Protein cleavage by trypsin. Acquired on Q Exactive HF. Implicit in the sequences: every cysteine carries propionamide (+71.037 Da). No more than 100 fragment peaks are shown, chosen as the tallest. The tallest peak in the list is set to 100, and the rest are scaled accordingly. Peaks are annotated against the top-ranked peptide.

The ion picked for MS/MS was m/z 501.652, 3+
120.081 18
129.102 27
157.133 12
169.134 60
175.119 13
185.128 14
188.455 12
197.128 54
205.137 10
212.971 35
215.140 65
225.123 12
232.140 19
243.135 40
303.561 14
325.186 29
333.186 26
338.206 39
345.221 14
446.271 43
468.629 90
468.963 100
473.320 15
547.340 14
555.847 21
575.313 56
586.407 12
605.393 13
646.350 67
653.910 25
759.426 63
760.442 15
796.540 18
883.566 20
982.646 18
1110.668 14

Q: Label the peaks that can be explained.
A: 175.119: y1 +R; 232.140: y2 +G; 345.221: y3 +L; 473.320: y4 +K; 586.407: y5 +I; 796.540: y7 +PL; 883.566: y8 +S; 982.646: y9 +V; 555.847: y10(2+) +Q; 605.393: y11(2+) +V; 653.910: y12(2+) +P; 468.629: y13(3+) +P; 197.128: b2 +VP; 547.340: y10-17(2+); 169.134: a2; 325.186: PVQ internal; 468.963: y13(3+) M+1

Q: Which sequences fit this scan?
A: VPPVQVSPLIKLGR
Estimated confidence: 99%
Probably co-isolated: EILAELTGR (2+, m/z 501.28): 243.135: b2; 333.186: y3; 446.271: y4; 575.313: y5; 646.350: y6